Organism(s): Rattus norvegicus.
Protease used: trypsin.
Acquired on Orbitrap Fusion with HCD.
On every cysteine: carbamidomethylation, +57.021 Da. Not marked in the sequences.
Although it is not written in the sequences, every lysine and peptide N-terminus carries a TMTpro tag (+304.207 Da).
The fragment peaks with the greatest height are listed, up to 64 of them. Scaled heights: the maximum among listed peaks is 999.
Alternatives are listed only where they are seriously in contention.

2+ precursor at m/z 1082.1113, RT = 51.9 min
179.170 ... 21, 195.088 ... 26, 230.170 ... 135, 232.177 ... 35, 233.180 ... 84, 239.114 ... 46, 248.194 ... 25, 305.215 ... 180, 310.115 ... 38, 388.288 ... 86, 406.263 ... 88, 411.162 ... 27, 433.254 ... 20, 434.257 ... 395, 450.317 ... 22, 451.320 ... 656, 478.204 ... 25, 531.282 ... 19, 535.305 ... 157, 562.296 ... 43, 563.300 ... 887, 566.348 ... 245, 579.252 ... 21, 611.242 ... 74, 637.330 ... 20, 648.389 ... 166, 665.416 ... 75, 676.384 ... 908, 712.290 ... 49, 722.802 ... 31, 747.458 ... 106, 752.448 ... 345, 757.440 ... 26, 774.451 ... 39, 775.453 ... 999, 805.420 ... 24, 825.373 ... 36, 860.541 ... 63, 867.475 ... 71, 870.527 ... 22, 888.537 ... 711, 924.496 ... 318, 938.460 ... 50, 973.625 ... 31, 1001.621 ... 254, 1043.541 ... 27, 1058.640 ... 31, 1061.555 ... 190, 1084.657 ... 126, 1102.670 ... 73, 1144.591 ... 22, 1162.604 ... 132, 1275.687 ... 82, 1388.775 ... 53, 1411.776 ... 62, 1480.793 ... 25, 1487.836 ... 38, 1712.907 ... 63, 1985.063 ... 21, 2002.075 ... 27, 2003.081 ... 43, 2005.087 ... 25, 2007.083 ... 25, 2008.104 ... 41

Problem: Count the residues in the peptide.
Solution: The peptide is 14 residues long.

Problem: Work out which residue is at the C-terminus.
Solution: K, that is, lysine.

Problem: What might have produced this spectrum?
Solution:
#1 EEIVLLTHGDSVDK 0.99

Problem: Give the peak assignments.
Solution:
* 451.32 = y1
* 566.35 = y2
* 665.42 = y3
* 752.45 = y4
* 867.48 = y5
* 924.50 = y6
* 1061.56 = y7
* 531.28 = y7^2
* 1162.60 = y8
* 1275.69 = y9
* 1388.78 = y10
* 1487.84 = y11
* 434.26 = b1
* 563.30 = b2
* 676.38 = b3
* 775.45 = b4
* 888.54 = b5
* 1001.62 = b6
* 1102.67 = b7
* 1411.78 = b10
* 1712.91 = b13
* 1043.54 = y7-18
* 1144.59 = y8-18
* 757.44 = b4-18
* 870.53 = b5-18
* 1084.66 = b7-18
* 1480.79 = b11-18
* 406.26 = a1
* 535.31 = a2
* 648.39 = a3
* 747.46 = a4
* 860.54 = a5
* 973.63 = a6
* 195.09 = internal HG
* 239.11 = internal TH
* 310.12 = internal HGD
* 411.16 = internal THGD
* 305.22 = cleaved tag

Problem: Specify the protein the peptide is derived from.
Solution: GMP synthase [glutamine-hydrolyzing] (Gmps, Q4V7C6), residues 146 to 159.

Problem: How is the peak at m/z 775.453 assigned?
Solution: m/z 775.453 corresponds to b4, i.e. the first 4 residues (EEIV), charge 1+.

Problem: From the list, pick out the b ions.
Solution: b1, b2, b3, b4, b5, b6, b7, b10 and b13.

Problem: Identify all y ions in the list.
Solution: y1, y2, y3, y4, y5, y6, y7, y8, y9, y10 and y11.